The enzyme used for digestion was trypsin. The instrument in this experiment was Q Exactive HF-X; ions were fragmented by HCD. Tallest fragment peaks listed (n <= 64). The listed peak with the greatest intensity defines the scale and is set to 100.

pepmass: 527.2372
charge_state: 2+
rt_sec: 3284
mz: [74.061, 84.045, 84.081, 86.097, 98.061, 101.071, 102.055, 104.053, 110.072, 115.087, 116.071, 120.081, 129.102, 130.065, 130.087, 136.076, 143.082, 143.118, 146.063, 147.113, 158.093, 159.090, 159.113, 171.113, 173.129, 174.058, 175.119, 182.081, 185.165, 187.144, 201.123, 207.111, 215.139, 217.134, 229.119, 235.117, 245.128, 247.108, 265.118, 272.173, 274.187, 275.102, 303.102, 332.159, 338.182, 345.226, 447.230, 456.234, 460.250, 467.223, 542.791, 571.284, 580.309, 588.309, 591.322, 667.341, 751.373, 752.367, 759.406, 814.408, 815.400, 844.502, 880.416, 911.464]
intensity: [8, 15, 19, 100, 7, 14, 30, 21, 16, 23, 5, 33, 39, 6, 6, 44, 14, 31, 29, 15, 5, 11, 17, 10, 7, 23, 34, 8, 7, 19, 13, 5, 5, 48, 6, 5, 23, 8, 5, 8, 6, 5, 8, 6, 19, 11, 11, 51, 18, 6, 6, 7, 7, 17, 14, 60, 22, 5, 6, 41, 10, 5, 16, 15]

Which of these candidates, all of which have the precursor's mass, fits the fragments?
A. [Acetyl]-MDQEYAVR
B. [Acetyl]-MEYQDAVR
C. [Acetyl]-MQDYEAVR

The answer is B. b and y ions matched: 5 for A, 9 for B and 6 for C.

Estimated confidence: very high, 99%
Labelled peaks: 136.076 = imm. Y; 175.119 = y1+; 102.055 = imm. E; 146.063 = a1+; 174.058 = b1+; 751.373 = y6+; 104.053 = imm. M; 460.250 = y4+; 588.309 = y5+; 880.416 = y7+; 84.045 = imm. E-H2O; 101.071 = imm. Q; 345.226 = y3+; 303.102 = b2+; 571.284 = y5-NH3+; 274.187 = y2+; 158.093 = y1-NH3+
Further peaks fit a co-eluting peptide: AAPFSLEYR (2+, m/z 527.27): 143.082 = b2+; 338.182 = y2+; 467.223 = y3+; 580.309 = y4+; 667.341 = y5+; 814.408 = y6+; 911.464 = y7+